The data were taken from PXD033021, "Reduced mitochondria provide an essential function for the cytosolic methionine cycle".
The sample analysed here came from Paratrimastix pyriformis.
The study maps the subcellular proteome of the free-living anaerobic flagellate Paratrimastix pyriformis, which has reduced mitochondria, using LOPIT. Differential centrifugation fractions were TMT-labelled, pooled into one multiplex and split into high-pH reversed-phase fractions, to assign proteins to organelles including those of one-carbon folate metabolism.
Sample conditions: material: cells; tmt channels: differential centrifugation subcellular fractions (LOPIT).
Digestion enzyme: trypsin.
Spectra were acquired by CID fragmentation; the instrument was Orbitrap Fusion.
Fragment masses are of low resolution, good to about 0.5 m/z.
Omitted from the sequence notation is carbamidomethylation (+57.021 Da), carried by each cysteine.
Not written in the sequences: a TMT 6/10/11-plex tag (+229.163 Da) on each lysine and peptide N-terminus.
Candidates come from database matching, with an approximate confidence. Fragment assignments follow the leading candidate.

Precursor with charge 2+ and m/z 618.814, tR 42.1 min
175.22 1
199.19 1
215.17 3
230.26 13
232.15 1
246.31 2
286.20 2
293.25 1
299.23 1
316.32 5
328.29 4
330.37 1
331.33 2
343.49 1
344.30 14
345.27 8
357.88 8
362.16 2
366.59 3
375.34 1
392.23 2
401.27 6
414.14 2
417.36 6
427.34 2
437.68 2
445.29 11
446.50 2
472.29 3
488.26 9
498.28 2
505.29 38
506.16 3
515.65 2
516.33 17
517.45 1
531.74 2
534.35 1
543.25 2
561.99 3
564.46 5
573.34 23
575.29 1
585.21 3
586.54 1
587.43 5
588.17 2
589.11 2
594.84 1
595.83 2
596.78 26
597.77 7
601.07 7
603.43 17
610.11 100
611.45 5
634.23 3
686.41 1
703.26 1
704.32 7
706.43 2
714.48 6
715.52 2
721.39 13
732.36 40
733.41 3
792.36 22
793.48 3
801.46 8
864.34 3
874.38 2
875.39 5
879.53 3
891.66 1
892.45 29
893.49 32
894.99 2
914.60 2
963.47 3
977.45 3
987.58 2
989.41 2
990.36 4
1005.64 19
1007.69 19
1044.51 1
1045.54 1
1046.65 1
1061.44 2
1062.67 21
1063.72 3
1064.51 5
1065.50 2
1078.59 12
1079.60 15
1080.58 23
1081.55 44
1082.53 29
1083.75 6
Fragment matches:
610.11  precursor-H2O++
732.36  b5+
505.29  y4+
893.49  y8+
892.45  b6+
792.36  y7+
1062.67  b8+
1005.64  b7+
603.43  b4+
516.33  b3+
344.30  b1+
721.39  y6+
445.29  b2+
488.26  a3+ or y4-NH3+
345.27  y3+
417.36  a2+
714.48  b5-H2O+
316.32  a1+
328.29  y3-NH3+
215.17  y2-NH3+
1063.72  b8+ isotope
506.16  y4+ isotope
733.41  b5+ isotope
793.48  y7+ isotope
498.28  b3-H2O+
874.38  b6-H2O+
715.52  b5-H2O+ isotope
517.45  b3+ isotope
Candidate sequences: {"NTASECLGR": "99%"}
Monoisotopic mass: 1235.6131 Da
Share of listed intensity explained: 54%
Cleavages seen: 8 of 8
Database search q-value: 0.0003
Stretches of unproven order: none